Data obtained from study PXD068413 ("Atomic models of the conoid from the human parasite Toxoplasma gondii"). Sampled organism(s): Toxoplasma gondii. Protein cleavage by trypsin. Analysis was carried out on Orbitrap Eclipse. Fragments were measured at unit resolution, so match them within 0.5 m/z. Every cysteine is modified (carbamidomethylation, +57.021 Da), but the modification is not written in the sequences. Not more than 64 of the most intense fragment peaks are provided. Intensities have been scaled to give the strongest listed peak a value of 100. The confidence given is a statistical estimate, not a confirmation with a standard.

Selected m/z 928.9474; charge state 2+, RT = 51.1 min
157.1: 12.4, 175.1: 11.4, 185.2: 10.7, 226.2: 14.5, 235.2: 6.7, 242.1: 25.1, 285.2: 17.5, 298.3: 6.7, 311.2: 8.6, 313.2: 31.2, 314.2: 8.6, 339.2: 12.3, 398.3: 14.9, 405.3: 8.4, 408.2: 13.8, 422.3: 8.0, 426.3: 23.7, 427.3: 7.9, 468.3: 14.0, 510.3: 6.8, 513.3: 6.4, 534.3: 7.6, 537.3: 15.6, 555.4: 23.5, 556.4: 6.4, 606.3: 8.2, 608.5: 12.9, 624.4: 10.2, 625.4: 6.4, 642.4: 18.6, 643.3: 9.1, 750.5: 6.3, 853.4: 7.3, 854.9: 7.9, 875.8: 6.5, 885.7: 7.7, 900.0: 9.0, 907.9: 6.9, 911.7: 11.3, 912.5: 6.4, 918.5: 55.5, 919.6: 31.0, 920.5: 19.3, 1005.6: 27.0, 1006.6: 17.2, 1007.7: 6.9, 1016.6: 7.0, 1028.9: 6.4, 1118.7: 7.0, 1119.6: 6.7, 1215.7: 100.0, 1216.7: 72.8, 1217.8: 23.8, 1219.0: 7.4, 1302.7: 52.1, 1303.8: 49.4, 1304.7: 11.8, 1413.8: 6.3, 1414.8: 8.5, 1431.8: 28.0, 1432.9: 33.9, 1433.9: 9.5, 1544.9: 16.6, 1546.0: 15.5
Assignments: y1 +R = 175.1, y3 +TE = 405.3, y4 +E = 534.3, y6 +SE = 750.5, y8 +PA = 918.5, y9 +S = 1005.6, y10 +L = 1118.7, y11 +P = 1215.7, y11++ = 608.5, y12 +S = 1302.7, y13 +E = 1431.8, y14 +L = 1544.9, y17++ +PGA = 885.7, b2 +SP = 185.2, b3 +G = 242.1, b4 +A = 313.2, b5 +L = 426.3, b6 +E = 555.4, b7 +S = 642.4, y13-H2O = 1413.8, y13-NH3 = 1414.8, b5-H2O = 408.2, b6-H2O = 537.3, b7-H2O = 624.4, a4 = 285.2, a5 = 398.3, a2 or y1-H2O = 157.1, b5 iso1 = 427.3, b6 iso1 = 556.4, b7 iso1 = 643.3, y8 iso1 = 919.6, y9 iso1 = 1006.6, y11 iso1 = 1216.7, y12 iso1 = 1303.8, y14 iso1 = 1546.0
What it could be:
1. SPGALESPLSPASEETER (confidence 99%)
Modifications: none
Molecular formula: C77H125N21O32
Calculated monoisotopic mass: 1855.8800 Da
Precursor mass error: +0.2 ppm
Intensity explained: 73%
Cleavages seen: 14 of 17
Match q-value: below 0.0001
Species: Toxoplasma gondii
Neutral mass: 1855.880 Da
Residues the ladder does not order: P11-A12, S13-E14, T16-E17